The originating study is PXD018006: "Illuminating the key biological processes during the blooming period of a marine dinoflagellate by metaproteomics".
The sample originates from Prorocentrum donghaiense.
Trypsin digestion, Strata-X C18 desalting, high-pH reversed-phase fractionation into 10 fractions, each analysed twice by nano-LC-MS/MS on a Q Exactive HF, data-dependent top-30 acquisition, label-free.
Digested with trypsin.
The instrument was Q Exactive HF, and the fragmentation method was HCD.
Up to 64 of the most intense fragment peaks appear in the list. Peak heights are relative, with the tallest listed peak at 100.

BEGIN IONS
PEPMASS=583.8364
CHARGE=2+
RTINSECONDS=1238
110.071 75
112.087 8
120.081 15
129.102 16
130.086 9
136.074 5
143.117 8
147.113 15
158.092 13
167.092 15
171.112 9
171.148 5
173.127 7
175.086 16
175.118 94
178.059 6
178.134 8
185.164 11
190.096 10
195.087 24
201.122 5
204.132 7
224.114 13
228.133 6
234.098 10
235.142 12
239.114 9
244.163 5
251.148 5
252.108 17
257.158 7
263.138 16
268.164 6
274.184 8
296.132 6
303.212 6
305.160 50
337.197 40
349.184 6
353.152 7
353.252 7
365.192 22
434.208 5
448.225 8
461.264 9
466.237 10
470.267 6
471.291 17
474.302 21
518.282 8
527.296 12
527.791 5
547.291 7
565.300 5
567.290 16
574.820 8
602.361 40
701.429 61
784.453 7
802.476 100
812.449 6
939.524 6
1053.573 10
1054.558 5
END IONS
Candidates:
1. IGGHTVQSIVR, 99%
Modified residues: none
Elemental formula: C50H87N17O15
Monoisotopic mass: 1165.6568 Da
Matched intensity: 68%
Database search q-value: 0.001
Order taken from the database: S8-I9
Fragment matches: 110.071 -> imm(H), 112.087 -> imm(R-NH3), 143.117 -> a2, 158.092 -> y1-NH3, 167.092 -> GH-CO internal, 171.112 -> b2, 173.127 -> TV-CO internal, 175.118 -> y1, 195.087 -> GH internal, 201.122 -> TV internal, 228.133 -> b3, 239.114 -> HT internal, 252.108 -> GGH internal, 257.158 -> y2-NH3, 274.184 -> y2, 296.132 -> GHT internal, 337.197 -> a4, 365.192 -> b4, 448.225 -> b5-H2O, 461.264 -> y8-H2O²⁺, 466.237 -> b5, 470.267 -> y8²⁺, 474.302 -> y4, 518.282 -> y10-H2O²⁺, 527.296 -> y10²⁺, 547.291 -> b6-H2O, 565.300 -> b6, 574.820 -> prec-H2O²⁺, 602.361 -> y5, 701.429 -> y6, 784.453 -> y7-H2O, 802.476 -> y7, 939.524 -> y8, 1053.573 -> y10